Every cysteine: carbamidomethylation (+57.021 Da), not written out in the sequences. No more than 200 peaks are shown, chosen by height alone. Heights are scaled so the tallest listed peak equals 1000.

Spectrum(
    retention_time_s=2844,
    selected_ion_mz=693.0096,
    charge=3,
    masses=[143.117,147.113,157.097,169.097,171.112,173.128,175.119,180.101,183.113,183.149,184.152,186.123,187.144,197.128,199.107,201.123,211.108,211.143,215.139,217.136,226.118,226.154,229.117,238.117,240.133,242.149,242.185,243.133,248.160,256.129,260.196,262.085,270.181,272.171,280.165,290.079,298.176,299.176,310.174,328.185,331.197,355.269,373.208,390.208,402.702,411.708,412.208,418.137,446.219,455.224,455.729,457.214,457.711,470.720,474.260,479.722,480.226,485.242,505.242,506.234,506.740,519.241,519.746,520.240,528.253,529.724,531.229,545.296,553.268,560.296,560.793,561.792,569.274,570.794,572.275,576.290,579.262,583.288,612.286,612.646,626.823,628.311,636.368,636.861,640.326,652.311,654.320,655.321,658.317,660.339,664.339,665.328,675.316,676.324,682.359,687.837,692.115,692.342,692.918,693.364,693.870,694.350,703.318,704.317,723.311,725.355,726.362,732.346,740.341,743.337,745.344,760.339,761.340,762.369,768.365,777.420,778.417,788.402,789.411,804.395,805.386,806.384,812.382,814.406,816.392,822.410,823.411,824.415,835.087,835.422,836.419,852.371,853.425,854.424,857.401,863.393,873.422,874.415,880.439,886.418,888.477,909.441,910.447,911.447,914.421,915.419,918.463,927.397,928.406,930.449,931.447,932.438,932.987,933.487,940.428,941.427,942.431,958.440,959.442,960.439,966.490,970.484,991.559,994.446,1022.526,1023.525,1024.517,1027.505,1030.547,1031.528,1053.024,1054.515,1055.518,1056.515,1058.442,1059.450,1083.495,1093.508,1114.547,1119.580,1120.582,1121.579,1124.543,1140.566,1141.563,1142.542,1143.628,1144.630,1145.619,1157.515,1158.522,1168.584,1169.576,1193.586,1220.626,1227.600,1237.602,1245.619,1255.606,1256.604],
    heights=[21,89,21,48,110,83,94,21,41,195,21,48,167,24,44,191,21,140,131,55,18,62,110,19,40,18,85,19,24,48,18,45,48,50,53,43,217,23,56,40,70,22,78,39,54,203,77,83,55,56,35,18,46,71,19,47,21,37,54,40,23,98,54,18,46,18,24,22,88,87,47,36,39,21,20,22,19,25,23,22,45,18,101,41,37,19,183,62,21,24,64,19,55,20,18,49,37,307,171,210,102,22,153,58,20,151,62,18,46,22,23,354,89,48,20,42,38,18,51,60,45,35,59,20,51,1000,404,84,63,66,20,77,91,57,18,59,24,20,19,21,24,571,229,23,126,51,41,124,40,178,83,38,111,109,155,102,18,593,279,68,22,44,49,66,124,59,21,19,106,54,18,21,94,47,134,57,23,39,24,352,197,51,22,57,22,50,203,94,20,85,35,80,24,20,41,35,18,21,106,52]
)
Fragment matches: y1 +R = 175.119, y3 +TN = 390.208, y4 +Y = 553.268, y5 +T = 654.320, y6 +A = 725.355, y7 +P = 822.410, y7++ = 411.708, y8 +S = 909.441, y8++ = 455.224, y9 +L = 1022.526, y10 +P = 1119.580, y10++ = 560.296, y11 +T = 1220.626, b4 = 485.242, b5 +S = 572.275, b6 +M = 703.318, b7 +G = 760.339, b8 +P = 857.401, b9 +T = 958.440, b9++ = 479.722, b10++ +P = 528.253, b11 +L = 1168.584, b12 +S = 1255.606, b12++ = 628.311, y7-H2O = 804.395, y7-NH3 = 805.386, y7-H2O++ = 402.702, y8-H2O++ = 446.219, b9-H2O = 940.428, b9-H2O++ = 470.720, b10-H2O++ = 519.241, b12-H2O = 1237.602, b17-NH3++ = 886.418, a2 = 186.123, a7 = 732.346, a9 = 930.449, int PA = 169.097, int PT-CO = 171.112, int LS-CO = 173.128, int LS-H2O = 183.113, int PL-CO = 183.149, int PT = 199.107, int LS = 201.123, int PL = 211.143, int GPT-H2O = 238.117, int GPT = 256.129, int PLS-H2O = 280.165, int PLS = 298.176, int PL-CO iso1 = 184.152, int PLS iso1 = 299.176, y7++ iso1 = 412.208, y8++ iso1 = 455.729, b9++ iso1 = 480.226, b10-H2O++ iso1 = 519.746, y10++ iso1 = 560.793, y5 iso1 = 655.321, b6 iso1 = 704.317, y6 iso1 = 726.362, b7 iso1 = 761.340, y7-NH3 iso1 = 806.384, y7 iso1 = 823.411, y7 iso2 = 824.415, y8 iso1 = 910.447, y8 iso2 = 911.447, a9 iso1 = 931.447, b9-H2O iso1 = 941.427, b9-H2O iso2 = 942.431, b9 iso1 = 959.442, b9 iso2 = 960.439, y9 iso1 = 1023.525, y10 iso1 = 1120.582, y10 iso2 = 1121.579, b12 iso1 = 1256.604
Candidates, best first:
1) NVRDSMGPTPLSPATYTNR - 99%
Chemical formula: C87H141N27O30S
Intensity explained: 57%
Backbone bonds with an ion: 14 of 18
Neutral mass: 2076.007 Da
Another precursor seems to contribute: IKLDTGLVATPEK/2 at m/z 692.91, with y1 = 147.113, b2 = 242.185, b3 = 355.269, y3 = 373.208, y5 = 545.296, y10 = 1030.547, y11 = 1143.628

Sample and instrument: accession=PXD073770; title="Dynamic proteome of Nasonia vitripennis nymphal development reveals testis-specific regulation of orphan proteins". Species of origin: Nasonia vitripennis. Digestion enzyme: trypsin. Data were collected on Q Exactive HF.